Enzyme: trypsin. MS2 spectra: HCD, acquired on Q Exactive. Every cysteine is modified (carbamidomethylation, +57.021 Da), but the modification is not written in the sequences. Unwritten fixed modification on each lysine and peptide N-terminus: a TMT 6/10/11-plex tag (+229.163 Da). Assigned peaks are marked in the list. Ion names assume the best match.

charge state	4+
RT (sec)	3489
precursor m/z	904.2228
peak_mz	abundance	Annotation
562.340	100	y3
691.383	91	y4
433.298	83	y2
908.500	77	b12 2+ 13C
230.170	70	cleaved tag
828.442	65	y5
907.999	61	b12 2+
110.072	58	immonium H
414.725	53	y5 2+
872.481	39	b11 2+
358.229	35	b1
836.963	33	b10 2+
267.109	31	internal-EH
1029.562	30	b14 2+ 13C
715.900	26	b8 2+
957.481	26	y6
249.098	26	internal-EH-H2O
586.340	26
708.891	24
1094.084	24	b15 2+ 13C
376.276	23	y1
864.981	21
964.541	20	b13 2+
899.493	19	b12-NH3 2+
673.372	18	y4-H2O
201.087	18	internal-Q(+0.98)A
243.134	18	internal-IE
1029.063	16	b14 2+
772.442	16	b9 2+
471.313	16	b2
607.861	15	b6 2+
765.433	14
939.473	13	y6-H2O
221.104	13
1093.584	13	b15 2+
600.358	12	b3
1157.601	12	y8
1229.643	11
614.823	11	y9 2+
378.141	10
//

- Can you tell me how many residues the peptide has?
  It has 26 residues.

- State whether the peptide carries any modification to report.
  Yes, it bears deamidation on Q10.

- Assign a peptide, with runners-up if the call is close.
  QIEQEKSELQ(+0.98)AALEEAEASLEHEEGK, almost certain, 98%

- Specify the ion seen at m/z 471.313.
  It is b2 at m/z 471.313: the first 2 residues (QI), charge 1+.

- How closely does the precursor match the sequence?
  Calculated m/z 904.2227 implies an error of +0.2 ppm.

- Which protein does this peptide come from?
  Myosin-1 (Myh1, Q5SX40), residues 1539 to 1564.